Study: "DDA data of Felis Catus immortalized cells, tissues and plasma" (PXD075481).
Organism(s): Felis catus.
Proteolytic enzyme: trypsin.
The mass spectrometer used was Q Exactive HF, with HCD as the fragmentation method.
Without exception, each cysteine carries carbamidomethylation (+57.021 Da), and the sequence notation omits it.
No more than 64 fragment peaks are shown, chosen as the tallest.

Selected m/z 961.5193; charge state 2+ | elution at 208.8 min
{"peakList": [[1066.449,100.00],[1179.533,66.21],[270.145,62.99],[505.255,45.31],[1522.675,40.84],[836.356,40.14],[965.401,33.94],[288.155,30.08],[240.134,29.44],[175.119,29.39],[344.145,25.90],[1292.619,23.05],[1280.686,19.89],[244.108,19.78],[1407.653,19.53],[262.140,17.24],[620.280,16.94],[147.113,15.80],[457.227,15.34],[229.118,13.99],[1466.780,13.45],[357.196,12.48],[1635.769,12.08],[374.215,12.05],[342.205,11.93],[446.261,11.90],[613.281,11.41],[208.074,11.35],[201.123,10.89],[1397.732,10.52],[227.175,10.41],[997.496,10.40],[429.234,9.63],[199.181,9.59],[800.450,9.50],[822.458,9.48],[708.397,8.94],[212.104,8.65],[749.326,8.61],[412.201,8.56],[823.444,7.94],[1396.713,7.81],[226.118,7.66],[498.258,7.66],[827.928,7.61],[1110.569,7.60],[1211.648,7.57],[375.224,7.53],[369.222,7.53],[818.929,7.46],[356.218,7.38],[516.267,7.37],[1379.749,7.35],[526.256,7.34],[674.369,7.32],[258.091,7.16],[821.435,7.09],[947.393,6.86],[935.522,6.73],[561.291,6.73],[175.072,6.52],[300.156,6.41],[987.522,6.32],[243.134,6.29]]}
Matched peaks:
y(1)	175.119
y(6)	708.397
y(7)	823.444
y(9)	997.496
y(10)	1110.569
y(12)	1280.686
y(13)	1379.749
y(14)	1466.780
b(2)	244.108
b(3)	357.196
Peptide: WGIVSVGLISSDFTTALR (fairly high, 90%)
Modifications: none | Chemical formula: C88H140N22O26 | Monoisotopic mass: 1921.0309 Da | Precursor mass error: -3.6 ppm | Share of listed intensity explained: 13% | Backbone bonds with an ion: 10 of 17 | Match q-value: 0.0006 | Source protein: Trans-1,2-dihydrobenzene-1,2-diol dehydrogenase (BAX, A0ABI7Y9R1) | Taxon: Felis catus | Residues the ladder does not order: W1-G2, G7-L8, F13-L17
Looks chimeric with: SSLLDDLLTESEDMAQR (2+), giving b(2) 175.072, b(3) 288.155, y(3) 374.215, y(4) 505.255, b(5) 516.267, y(5) 620.280, y(6) 749.326, y(7) 836.356, y(8) 965.401, y(9) 1066.449, y(10) 1179.533, y(11) 1292.619, y(12) 1407.653, y(13) 1522.675